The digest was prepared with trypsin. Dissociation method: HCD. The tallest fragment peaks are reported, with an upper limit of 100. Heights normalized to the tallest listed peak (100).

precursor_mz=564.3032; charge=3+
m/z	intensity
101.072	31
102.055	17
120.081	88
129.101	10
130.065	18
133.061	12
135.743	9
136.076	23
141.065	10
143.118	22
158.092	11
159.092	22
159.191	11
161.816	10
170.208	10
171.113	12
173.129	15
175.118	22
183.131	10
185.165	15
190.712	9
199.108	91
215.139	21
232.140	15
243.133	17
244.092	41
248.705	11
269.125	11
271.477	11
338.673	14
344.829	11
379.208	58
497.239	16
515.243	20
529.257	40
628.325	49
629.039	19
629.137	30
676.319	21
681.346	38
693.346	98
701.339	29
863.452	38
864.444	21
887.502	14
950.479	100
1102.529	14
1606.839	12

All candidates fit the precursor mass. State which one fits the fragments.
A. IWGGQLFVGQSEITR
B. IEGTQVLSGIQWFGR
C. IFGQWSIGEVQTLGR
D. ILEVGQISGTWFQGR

Option B: IEGTQVLSGIQWFGR.

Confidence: 0.99
Assignments: y8 (950.479), y5 (693.346), immonium F (120.081), y3 (379.208), b6 (628.325), b5 (529.257), y7 (863.452), immonium Q (101.072), immonium W (159.092), internal-GI-28 (143.118), y1 (175.118), y5-17 (676.319), a2 (215.139), b2 (243.133), immonium E (102.055), y2 (232.140), internal-GI (171.113), y1-17 (158.092)